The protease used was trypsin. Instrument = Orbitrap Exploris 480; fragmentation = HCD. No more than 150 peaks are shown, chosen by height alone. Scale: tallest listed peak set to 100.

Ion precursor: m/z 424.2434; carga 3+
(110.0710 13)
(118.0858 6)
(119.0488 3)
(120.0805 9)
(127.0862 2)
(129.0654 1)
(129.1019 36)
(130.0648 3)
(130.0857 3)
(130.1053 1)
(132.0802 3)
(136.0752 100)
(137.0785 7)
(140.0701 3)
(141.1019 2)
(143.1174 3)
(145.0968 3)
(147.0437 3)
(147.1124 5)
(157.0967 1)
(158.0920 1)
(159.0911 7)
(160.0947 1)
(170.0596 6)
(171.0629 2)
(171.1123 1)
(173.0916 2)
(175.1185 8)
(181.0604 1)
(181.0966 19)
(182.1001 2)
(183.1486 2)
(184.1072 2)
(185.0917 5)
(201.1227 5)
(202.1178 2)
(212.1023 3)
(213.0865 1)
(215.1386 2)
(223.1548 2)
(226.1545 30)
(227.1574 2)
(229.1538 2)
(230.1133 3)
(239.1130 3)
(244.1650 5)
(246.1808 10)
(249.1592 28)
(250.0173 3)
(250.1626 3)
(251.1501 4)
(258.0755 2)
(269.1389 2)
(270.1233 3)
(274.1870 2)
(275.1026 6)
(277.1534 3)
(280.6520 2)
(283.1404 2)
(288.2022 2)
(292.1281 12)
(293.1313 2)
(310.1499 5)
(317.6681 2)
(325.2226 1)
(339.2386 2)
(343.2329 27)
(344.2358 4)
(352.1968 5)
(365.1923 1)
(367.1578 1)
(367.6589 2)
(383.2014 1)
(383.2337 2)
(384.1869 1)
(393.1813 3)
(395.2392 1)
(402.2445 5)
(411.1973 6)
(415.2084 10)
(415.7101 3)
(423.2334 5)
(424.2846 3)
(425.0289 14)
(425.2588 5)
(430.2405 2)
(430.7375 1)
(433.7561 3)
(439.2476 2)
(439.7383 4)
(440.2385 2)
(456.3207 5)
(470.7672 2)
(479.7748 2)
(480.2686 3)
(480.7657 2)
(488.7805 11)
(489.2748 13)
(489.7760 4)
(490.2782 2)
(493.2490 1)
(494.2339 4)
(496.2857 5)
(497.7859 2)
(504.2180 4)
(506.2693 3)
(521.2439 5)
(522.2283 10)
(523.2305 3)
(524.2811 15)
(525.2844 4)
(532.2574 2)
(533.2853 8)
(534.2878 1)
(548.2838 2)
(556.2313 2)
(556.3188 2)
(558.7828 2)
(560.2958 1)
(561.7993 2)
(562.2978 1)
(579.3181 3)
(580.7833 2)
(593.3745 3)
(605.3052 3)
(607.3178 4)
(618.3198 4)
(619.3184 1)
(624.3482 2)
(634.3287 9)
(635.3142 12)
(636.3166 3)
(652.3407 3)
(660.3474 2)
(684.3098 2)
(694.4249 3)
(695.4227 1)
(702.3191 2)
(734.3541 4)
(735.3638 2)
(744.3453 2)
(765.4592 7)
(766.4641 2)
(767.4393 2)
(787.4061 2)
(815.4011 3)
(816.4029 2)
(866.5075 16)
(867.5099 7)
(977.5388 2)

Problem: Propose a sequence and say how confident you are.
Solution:
1) IYQTATHLPKV [confident, 99%]

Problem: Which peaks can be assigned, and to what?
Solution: 118.09 is y1 | 246.18 is y2 | 343.23 is y3 | 456.32 is y4 | 593.37 is y5 | 694.42 is y6 | 765.46 is y7 | 383.23 is y7²⁺ | 866.51 is y8 | 433.76 is y8²⁺ | 497.79 is y9²⁺ | 579.32 is y10²⁺ | 277.15 is b2 | 815.40 is b7 | 229.15 is y2-NH3 | 325.22 is y3-H2O | 977.54 is y9-NH3 | 488.78 is y9-H2O²⁺ | 489.27 is y9-NH3²⁺ | 249.16 is a2 | 787.41 is a7 | 145.10 is internal TA-CO | 173.09 is internal TA | 202.12 is internal QT-CO | 212.10 is internal QT-H2O | 223.15 is internal HL-CO | 226.15 is internal PK | 230.11 is internal QT | 239.11 is internal TH | 251.15 is internal HL | 292.13 is internal YQ | 310.15 is internal ATH | 339.24 is internal LPK | 352.20 is internal THL | 411.20 is internal TATH | 423.23 is internal ATHL | 110.07 is imm(H) | 136.08 is imm(Y) | 137.08 is imm(Y) iso1 | 227.16 is internal PK iso1 | 250.16 is a2 iso1 | 293.13 is internal YQ iso1 | 344.24 is y3 iso1 | 489.78 is y9-NH3²⁺ iso1 | 490.28 is y9-NH3²⁺ iso2 | 695.42 is y6 iso1 | 766.46 is y7 iso1 | 816.40 is b7 iso1 | 867.51 is y8 iso1